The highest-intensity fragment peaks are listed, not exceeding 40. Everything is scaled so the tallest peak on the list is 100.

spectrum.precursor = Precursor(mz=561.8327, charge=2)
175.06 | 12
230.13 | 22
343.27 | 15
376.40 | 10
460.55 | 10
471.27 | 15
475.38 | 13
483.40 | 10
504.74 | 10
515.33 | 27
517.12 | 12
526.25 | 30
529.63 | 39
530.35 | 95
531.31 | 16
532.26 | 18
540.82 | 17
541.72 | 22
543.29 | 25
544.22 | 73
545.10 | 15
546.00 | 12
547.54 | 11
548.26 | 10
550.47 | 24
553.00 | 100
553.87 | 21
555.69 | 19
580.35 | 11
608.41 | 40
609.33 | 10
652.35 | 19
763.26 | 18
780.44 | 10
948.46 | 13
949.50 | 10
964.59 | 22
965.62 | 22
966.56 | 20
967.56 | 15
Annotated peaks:
y1 +R: 175.06
y5: 515.33
y6 +H: 652.35
y7 +Q: 780.44
b1 +(+229.16)-L: 343.27
b2 +Q: 471.27
b3 +H: 608.41
b7: 948.46
a3: 580.35
precursor-H2O 2+: 553.00
b3 13C: 609.33
b7 13C: 949.50
Best match: (+229.16)-LQHPSGVR (prob. 0.95)
PTMs: a TMT 6/10/11-plex tag on the N-terminus | Chemical formula: C46[13C]4H84N15[15N]O13 | Backbone bonds with an ion: 4 of 7 | Protein match: OTU domain-containing protein 4 (OTUD4, Q01804) | Species: Homo sapiens

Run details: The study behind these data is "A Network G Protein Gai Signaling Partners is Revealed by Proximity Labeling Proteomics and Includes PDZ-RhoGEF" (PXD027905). Species: Homo sapiens. The peptides come from proteins digested with trypsin. Acquisition details: instrument Orbitrap Fusion, fragmentation CID. Fragments were measured at unit resolution, so match them within 0.5 m/z.